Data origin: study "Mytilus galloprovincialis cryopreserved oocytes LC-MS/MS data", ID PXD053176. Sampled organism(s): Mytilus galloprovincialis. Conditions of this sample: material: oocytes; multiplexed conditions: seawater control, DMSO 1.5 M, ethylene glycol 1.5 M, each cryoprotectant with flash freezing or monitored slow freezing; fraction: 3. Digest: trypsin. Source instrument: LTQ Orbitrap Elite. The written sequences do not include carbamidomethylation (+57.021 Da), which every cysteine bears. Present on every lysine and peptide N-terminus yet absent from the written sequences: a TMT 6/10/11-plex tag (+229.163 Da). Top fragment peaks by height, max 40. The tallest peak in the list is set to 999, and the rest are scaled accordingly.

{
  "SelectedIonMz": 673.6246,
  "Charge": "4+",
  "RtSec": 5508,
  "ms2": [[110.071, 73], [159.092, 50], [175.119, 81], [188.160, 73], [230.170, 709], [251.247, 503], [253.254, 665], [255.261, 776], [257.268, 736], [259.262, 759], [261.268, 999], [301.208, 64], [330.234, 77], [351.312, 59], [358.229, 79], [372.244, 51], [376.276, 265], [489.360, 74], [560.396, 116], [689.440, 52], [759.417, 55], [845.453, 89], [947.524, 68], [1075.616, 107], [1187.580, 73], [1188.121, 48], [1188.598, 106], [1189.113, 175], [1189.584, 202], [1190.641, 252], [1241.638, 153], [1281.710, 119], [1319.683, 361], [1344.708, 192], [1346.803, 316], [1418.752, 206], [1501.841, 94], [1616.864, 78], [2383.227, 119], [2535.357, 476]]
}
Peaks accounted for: 376.276 y1 +K | 489.360 y2 +I | 560.396 y3 +A | 689.440 y4 +E | 947.524 y6 +EE | 1501.841 y11 | 1616.864 y12 +D | 358.229 b1 +Q | 1075.616 b6 | 1190.641 b7 +D | 1319.683 b8 +E | 1418.752 b9 +V | 759.417 b10²⁺ +V | 330.234 a1 | 230.170 whole tag
Peptide matches:
  QGSKTDDEVVAREEEAIK (99%)
Formula: C106[13C]12H198N27[15N]3O40; Calculated mass: 2690.4695 Da; Mass error: -0.1 ppm; Explained intensity: 27%; Bonds covered: 11 of 17; Measured neutral mass: 2690.469 Da